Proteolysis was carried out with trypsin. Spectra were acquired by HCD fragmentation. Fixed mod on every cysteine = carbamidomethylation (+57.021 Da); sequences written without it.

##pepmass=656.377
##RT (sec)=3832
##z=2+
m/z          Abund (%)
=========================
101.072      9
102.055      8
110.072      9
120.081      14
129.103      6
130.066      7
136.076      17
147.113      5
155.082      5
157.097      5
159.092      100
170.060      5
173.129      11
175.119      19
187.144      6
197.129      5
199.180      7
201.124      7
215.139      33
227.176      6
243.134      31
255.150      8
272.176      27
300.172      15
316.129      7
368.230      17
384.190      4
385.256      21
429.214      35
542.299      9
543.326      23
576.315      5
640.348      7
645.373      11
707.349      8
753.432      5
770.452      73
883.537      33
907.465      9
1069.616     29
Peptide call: LEWLLNGTPLR (0.99)
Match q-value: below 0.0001 | Precursor neutral mass: 1310.739 Da | Residues the ladder does not order: L1-E2, L5-N6, G7-T8, P9-L10
Fragment assignments: imm E = 102.055, imm W = 159.092, y1 = 175.119, internal-LL-CO = 199.180, a2 = 215.139, internal-LL = 227.176, b2 = 243.134, internal-WL-CO = 272.176, internal-WL = 300.172, internal-EW = 316.129, y3-NH3 = 368.230, y3 = 385.256, b3 = 429.214, b4 = 542.299, y5 = 543.326, y6-NH3 = 640.348, y7-NH3 = 753.432, y7 = 770.452, y8 = 883.537, y9 = 1069.616